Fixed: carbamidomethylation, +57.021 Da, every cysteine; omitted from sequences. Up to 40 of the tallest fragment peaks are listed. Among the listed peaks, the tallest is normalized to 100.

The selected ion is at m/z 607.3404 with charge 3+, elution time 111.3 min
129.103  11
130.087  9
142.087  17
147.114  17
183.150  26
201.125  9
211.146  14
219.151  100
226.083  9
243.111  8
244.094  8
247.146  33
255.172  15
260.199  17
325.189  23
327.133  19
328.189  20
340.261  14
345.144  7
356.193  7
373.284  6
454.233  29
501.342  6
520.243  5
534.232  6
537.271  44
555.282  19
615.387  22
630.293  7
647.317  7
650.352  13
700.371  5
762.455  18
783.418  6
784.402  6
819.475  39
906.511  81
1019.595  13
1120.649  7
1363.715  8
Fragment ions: y1-H2O = 129.10, y1-NH3 = 130.09, y1 = 147.11, PI-CO internal = 183.15, IS internal = 201.13, PI internal = 211.15, a2 = 219.15, NE-H2O internal = 226.08, NQ internal = 243.11, NE internal = 244.09, b2 = 247.15, y2 = 260.20, PIN internal = 325.19, NET-H2O internal = 327.13, NET internal = 345.14, NQI internal = 356.19, y3 = 373.28, PINE internal = 454.23, y4 = 501.34, PINET internal = 555.28, y5 = 615.39, b6 = 700.37, y6 = 762.46, y7 = 819.48, y8 = 906.51, y9 = 1019.60, y10 = 1120.65
Top candidate: FVPINETISGFNQILK
P(correct): 0.99
Mods: none | Elemental formula: C85H134N20O24 | Precursor error: +6.2 ppm | Share of listed intensity explained: 77% | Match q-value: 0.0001 | Source protein: ATP synthase subunit beta (IscW_ISCW012509, B7QE46) | Neutral mass: 1818.999 Da

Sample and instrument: Species in the dataset: Ixodes scapularis and Oryctolagus cuniculus. Protease: trypsin. Mass spectrometer: Q Exactive HF.